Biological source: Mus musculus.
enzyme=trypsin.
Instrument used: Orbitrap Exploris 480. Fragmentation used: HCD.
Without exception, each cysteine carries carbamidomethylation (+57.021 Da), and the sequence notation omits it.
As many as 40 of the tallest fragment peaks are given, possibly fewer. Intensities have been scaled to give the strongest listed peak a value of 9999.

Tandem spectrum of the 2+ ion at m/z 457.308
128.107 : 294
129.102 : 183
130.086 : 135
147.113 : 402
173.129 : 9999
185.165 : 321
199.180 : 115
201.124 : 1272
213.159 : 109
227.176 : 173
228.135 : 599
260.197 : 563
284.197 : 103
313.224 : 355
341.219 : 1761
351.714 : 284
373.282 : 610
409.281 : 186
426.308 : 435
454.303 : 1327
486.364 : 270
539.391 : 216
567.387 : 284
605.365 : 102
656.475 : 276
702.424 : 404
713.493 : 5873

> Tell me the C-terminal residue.
Lysine, i.e. K.

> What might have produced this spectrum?
SIGGIIILK, 0.99

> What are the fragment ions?
y1-H2O	129.102
y1-NH3	130.086
y1	147.113
a2	173.129
internal II-CO	199.180
b2	201.124
internal II	227.176
internal IGG	228.135
y2	260.197
internal GII	284.197
internal IGGI	341.219
y3	373.282
y4	486.364
y6	656.475
y7	713.493